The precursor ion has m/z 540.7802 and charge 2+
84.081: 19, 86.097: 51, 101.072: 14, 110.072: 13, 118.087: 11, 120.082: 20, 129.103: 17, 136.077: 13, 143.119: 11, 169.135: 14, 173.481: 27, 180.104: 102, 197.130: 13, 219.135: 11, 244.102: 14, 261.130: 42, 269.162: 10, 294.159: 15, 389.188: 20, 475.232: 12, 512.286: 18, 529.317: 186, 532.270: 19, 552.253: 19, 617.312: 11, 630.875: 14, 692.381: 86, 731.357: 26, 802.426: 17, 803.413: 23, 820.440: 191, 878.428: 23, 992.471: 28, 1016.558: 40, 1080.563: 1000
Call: LM[Oxidation]QYPGRSL
Chance of being right: 99%
Mods: oxidation on M2
Molecular formula: C47H77N13O14S
Calculated mass: 1079.5434 Da
Error: +2.3 ppm
Matched intensity: 81%
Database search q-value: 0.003
From protein: ATP-dependent RNA helicase DDX24 (DDX24, Q9GZR7)
Position in protein: 583-591
Peak annotations: Imm-L/I (86.097) | Imm-Q (101.072) | Imm-Y (136.077) | b2-CH4SO (197.130) | y2 (219.135) | b2 (261.130) | b3 (389.188) | b8²⁺ (475.232) | y5-NH3 (512.286) | y5 (529.317) | parent-NH3²⁺ (532.270) | b4 (552.253) | y6 (692.381) | y7-H2O (802.426) | y7-NH3 (803.413) | y7 (820.440) | parent (1080.563)

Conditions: Organism: Homo sapiens. Sample details: run type: fraction series; strain: SK-N-MC expressing HLA-A*02:01; material: cells; health: Ewing sarcoma; treatment: untreated; extract: HLA class I peptides (bb7.2 immunoprecipitation); fraction: 8. The analysis was done without digesting the sample with a protease. These spectra were measured on Orbitrap Fusion.